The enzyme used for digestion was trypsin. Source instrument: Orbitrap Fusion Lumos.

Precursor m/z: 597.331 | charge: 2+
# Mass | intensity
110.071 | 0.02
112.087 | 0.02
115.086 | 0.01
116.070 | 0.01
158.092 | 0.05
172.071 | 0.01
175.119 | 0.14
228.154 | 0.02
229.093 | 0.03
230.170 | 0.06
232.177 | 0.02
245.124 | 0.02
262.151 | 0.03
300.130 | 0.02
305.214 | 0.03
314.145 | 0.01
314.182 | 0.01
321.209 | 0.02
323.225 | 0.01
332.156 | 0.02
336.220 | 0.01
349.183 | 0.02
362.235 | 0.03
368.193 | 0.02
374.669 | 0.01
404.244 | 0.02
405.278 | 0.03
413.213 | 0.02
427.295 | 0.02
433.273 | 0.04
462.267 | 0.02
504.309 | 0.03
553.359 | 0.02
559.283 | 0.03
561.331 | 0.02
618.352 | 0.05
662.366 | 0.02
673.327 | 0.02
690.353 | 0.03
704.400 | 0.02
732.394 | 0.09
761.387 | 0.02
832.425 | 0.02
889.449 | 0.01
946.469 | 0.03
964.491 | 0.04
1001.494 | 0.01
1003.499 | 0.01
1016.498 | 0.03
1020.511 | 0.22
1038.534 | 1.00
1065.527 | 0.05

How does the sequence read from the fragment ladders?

The precursor ion at m/z 597.331 carries charge 2+, so its neutral mass is 1192.647 Da.

With water plus a proton (19.018) as the starting point, the y ladder from the C-terminus reads:
y1 175.119: +156.101 = R
y2 262.151: +87.032 = S
y3 349.183: +87.032 = S
y4 462.267: +113.084 = L/I
y(n) 690.353: +228.086 = a gap that may be M + P, or N + N (this step gives no order)
y(n) 761.387: +71.034 = A
y(n) 832.425: +71.038 = A
Final y -> MH+: 361.23 = G with the terminal +304.21

Beginning at a proton (1.007), read the b ions from the N-terminus:
b1 362.235: +361.228 = G with the terminal +304.21
b2 433.273: +71.038 = A
b3 504.309: +71.036 = A
b4 561.331: +57.022 = G
b5 618.352: +57.021 = G
b6 732.394: +114.042 = N

Match = (tmtpro)-GAAGGNLSSR, mass (calc.) = 1192.648 Da. Caveat: nothing in these steps tells L from I.

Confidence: 99%
Labelled peaks: 175.12 [y1]; 262.15 [y2]; 349.18 [y3]; 462.27 [y4]; 690.35 [y7]; 761.39 [y8]; 832.43 [y9]; 362.24 [b1]; 433.27 [b2]; 504.31 [b3]; 561.33 [b4]; 618.35 [b5]; 732.39 [b6]; 158.09 [y1-NH3]; 245.12 [y2-NH3]; 332.16 [y3-NH3]; 559.28 [y5-NH3]; 673.33 [y7-NH3]; 405.28 [a2]; 704.40 [a6]; 229.09 [internal GGN]; 300.13 [internal AGGN]; 112.09 [immonium R-NH3]; 305.21 [tag ion]